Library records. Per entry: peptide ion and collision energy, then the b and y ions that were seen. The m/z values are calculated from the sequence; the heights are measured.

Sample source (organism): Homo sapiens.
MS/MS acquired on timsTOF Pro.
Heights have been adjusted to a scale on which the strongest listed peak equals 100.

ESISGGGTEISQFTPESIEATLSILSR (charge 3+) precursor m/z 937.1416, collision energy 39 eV
-----
moz: 375.235 i: 100 ion: y3+
moz: 860.520 i: 89 ion: y8+
moz: 1018.469 i: 73 ion: b11+
moz: 1394.643 i: 51 ion: b14+
moz: 688.435 i: 49 ion: y6+
-----

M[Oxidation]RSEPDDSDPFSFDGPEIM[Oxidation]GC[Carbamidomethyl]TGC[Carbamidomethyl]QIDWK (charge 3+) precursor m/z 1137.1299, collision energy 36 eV
-----
moz: 561.303 i: 100 ion: y4+
moz: 333.192 i: 78 ion: y2+
moz: 898.857 i: 77 ion: b16++
moz: 690.772 i: 73 ion: b12++
moz: 689.362 i: 66 ion: y5+
moz: 884.379 i: 54 ion: y15++
moz: 448.219 i: 52 ion: y3+
moz: 520.218 i: 51 ion: b4+
moz: 1132.476 i: 50 ion: y19++
moz: 906.414 i: 49 ion: y7+
moz: 1481.585 i: 46 ion: b26++
moz: 1019.920 i: 44 ion: b18++
moz: 1058.942 i: 44 ion: y18++
moz: 1181.003 i: 44 ion: y20++
moz: 941.892 i: 42 ion: y16++
moz: 821.820 i: 37 ion: b14++
moz: 847.325 i: 36 ion: b7+
moz: 1007.461 i: 35 ion: y8+
moz: 849.392 i: 27 ion: y6+
moz: 1371.549 i: 16 ion: y11+
-----

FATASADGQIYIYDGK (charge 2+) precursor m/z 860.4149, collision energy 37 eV
-----
moz: 319.161 i: 100 ion: y3+
moz: 482.225 i: 78 ion: y4+
moz: 758.372 i: 56 ion: y6+
moz: 549.267 i: 32 ion: b6+
moz: 871.456 i: 25 ion: y7+
moz: 391.198 i: 25 ion: b4+
moz: 1329.632 i: 25 ion: y12+
moz: 595.309 i: 24 ion: y5+
moz: 478.230 i: 22 ion: b5+
moz: 849.374 i: 22 ion: b9+
moz: 1125.521 i: 20 ion: b11+
moz: 320.160 i: 19 ion: b3+
moz: 1400.669 i: 18 ion: y13+
moz: 1238.605 i: 16 ion: b12+
moz: 1242.600 i: 16 ion: y11+
moz: 204.134 i: 15 ion: y2+
moz: 1056.536 i: 12 ion: y9+
moz: 1171.563 i: 12 ion: y10+
moz: 664.294 i: 12 ion: b7+
moz: 962.458 i: 11 ion: b10+
moz: 1401.668 i: 10 ion: b13+
-----

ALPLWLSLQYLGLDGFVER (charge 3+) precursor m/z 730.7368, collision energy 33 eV
-----
moz: 607.320 i: 100 ion: y5+
moz: 694.429 i: 80 ion: b6+
moz: 722.347 i: 73 ion: y6+
moz: 835.431 i: 72 ion: y7+
moz: 892.452 i: 44 ion: y8+
-----

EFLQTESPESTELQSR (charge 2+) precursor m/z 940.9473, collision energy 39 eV
-----
moz: 390.202 i: 100 ion: b3+
moz: 262.151 i: 91 ion: y2+
moz: 733.384 i: 81 ion: y6+
moz: 835.383 i: 78 ion: b7+
moz: 748.351 i: 75 ion: b6+
moz: 503.294 i: 63 ion: y4+
moz: 277.118 i: 54 ion: b2+
moz: 1133.543 i: 53 ion: y10+
moz: 1262.586 i: 52 ion: y11+
moz: 518.261 i: 48 ion: b4+
moz: 932.436 i: 43 ion: b8+
moz: 619.309 i: 40 ion: b5+
moz: 1363.634 i: 36 ion: y12+
moz: 820.416 i: 35 ion: y7+
moz: 949.458 i: 32 ion: y8+
moz: 1378.601 i: 26 ion: b12+
moz: 1046.511 i: 11 ion: y9+
-----

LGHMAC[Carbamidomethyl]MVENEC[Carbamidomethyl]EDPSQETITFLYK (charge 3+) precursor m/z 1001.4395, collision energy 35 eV
-----
moz: 838.812 i: 100 ion: b14++
moz: 671.376 i: 92 ion: y5+
moz: 785.885 i: 79 ion: y13++
moz: 887.339 i: 77 ion: b15++
moz: 439.212 i: 74 ion: b4+
moz: 716.777 i: 72 ion: b12++
moz: 1051.965 i: 63 ion: y17++
moz: 784.460 i: 62 ion: y6+
moz: 572.241 i: 61 ion: b10++
moz: 781.299 i: 60 ion: b13++
moz: 994.884 i: 57 ion: b17++
moz: 1059.405 i: 55 ion: b18++
moz: 721.364 i: 54 ion: y12++
moz: 571.808 i: 52 ion: y9++
moz: 663.851 i: 52 ion: y11++
moz: 865.901 i: 52 ion: y14++
moz: 423.260 i: 51 ion: y3+
moz: 1272.517 i: 50 ion: b11+
moz: 515.219 i: 46 ion: b9++
moz: 930.422 i: 45 ion: y15++
moz: 1014.551 i: 42 ion: y8+
moz: 930.855 i: 40 ion: b16++
moz: 900.389 i: 34 ion: b8+
moz: 310.176 i: 33 ion: y2+
moz: 801.320 i: 33 ion: b7+
moz: 885.508 i: 33 ion: y7+
moz: 1166.471 i: 31 ion: b20++
moz: 636.762 i: 30 ion: b11++
moz: 1142.609 i: 27 ion: y9+
moz: 987.443 i: 27 ion: y16++
moz: 1029.431 i: 25 ion: b9+
moz: 1326.694 i: 22 ion: y11+
moz: 670.280 i: 17 ion: b6+
moz: 570.329 i: 16 ion: y4+
-----